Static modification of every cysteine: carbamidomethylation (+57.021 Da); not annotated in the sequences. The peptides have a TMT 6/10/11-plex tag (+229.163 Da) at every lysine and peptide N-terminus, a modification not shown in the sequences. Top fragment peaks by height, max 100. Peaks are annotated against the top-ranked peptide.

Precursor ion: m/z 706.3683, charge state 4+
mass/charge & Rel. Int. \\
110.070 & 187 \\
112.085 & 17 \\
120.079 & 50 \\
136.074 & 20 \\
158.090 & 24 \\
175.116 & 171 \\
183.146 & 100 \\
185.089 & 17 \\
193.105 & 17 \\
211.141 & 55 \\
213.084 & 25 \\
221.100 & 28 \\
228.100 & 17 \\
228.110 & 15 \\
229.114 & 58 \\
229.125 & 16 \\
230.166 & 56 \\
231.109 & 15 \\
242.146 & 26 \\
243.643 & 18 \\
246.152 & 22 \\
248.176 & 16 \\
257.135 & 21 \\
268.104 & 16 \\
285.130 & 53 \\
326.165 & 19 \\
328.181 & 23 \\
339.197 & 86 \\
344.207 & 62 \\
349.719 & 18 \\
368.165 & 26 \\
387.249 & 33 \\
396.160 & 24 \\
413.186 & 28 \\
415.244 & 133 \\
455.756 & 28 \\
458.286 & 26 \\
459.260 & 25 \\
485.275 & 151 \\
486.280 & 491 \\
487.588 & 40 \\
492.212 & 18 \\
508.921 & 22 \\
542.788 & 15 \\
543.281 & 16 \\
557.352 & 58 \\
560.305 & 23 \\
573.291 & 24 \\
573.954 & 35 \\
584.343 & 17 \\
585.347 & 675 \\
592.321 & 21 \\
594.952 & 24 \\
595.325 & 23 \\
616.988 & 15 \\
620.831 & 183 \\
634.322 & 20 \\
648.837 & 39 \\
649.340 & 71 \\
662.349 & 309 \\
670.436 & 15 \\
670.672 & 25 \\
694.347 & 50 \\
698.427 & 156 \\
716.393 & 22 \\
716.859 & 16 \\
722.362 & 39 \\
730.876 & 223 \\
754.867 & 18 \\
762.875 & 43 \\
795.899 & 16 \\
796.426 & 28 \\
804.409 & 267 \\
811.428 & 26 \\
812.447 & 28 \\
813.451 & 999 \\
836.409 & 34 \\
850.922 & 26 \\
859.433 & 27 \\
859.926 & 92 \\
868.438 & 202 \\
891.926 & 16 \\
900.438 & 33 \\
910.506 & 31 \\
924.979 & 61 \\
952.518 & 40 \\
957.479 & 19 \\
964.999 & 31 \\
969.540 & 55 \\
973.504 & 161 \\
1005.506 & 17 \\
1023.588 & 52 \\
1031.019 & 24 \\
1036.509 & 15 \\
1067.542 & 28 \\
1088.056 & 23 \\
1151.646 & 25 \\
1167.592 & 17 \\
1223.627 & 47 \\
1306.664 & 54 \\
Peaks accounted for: 175.116 y1 +R; 246.152 y2 +A; 459.260 y4 +NV; 560.305 y5 +T; 716.393 y7 +GV; 969.540 y9 +RP; 485.275 y9^2; 542.788 y10^2 +D; 592.321 y11^2 +V; 620.831 y12^2 +G; 694.347 y13^2 +M[Oxidation]; 762.875 y14^2 +H; 508.921 y14^3; 836.409 y15^2 +F; 900.438 y16^2 +Q; 670.672 y18^3 +PL; 344.207 b1 +N; 415.244 b2 +A; 486.280 b3 +A; 585.347 b4 +V; 698.427 b5 +I; 813.451 b6 +D; 910.506 b7 +P; 1023.588 b8 +L; 1151.646 b9 +Q; 1005.506 b16^2; 158.090 y1-17; 229.125 y2-17; 543.281 y5-17; 952.518 y9-17; 1067.542 y10-17; 1223.627 y12-17; 662.349 y13-64^2; 730.876 y14-64^2; 804.409 y15-64^2; 868.438 y16-64^2; 891.926 y16-17^2; 796.426 b6-17; 387.249 a2; 458.286 a3; 557.352 a4; 670.436 a5; 183.146 internal PL-28; 185.089 internal DP-28; 211.141 internal PL; 213.084 internal DP; 229.114 internal ID; 242.146 internal LQ; 257.135 internal FH-28; 285.130 internal FH; 326.165 internal IDP; 328.181 internal VID; 339.197 internal PLQ; 413.186 internal QFH; 110.070 imm H; 112.085 imm R-17; 120.079 imm F; 230.166 tag ion
Proposed sequence: NAAVIDPLQFHM[Oxidation]GVDRPGVTNVAR 99%
Elemental formula: C120[13C]4H201N36[15N]O36S; Calculated monoisotopic mass: 2821.4860 Da; Precursor error: -14.8 ppm; Backbone bonds with an ion: 21 of 23; From protein: Ribosomal protein S6 kinase alpha-5 (Rps6ka5, Q8C050); Taxon: Mus musculus; Measured neutral mass: 2821.444 Da; Order taken from the database: G18-V19, N21-V22

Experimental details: Organism(s): Mus musculus. Sample conditions: run type: fraction series; material: striatum; mixed conditions: vehicle + L-dopa and sitagliptin + L-dopa; fraction: fraction 05. Protease: trypsin. Data were collected with HCD fragmentation on Orbitrap Exploris 240.